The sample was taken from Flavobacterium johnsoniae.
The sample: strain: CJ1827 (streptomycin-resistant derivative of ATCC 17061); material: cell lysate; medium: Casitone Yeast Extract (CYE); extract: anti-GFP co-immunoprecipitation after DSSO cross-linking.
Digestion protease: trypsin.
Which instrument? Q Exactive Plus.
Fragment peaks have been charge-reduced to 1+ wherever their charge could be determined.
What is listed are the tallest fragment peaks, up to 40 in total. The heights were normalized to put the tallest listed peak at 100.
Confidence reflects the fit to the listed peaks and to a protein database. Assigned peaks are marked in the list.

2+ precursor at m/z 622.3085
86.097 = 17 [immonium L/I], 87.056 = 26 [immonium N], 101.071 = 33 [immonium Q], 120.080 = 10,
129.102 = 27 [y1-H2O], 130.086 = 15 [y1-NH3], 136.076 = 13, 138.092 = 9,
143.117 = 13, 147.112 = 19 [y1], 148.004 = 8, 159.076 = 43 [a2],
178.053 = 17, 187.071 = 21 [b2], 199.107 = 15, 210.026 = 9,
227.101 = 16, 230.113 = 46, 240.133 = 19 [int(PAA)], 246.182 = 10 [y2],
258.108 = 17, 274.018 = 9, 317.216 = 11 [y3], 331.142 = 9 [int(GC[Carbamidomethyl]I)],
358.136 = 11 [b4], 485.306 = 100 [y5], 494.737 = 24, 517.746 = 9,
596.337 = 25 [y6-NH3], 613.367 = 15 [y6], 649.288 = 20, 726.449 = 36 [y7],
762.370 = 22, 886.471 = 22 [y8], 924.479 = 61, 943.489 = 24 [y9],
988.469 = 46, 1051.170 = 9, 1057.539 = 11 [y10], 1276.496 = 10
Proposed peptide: DANGC[Carbamidomethyl]IQPAAVK - firm
Formula: C51H86N16O18S | Monoisotopic mass: 1242.6027 Da | Mass error: -0.2 ppm | Matched intensity: 56% | Backbone bonds with an ion: 9 of 11 | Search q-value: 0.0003 | From protein: SprB (sprB, A1E5U5) | Order not fixed by the main ion series: D1-A2, P8-A9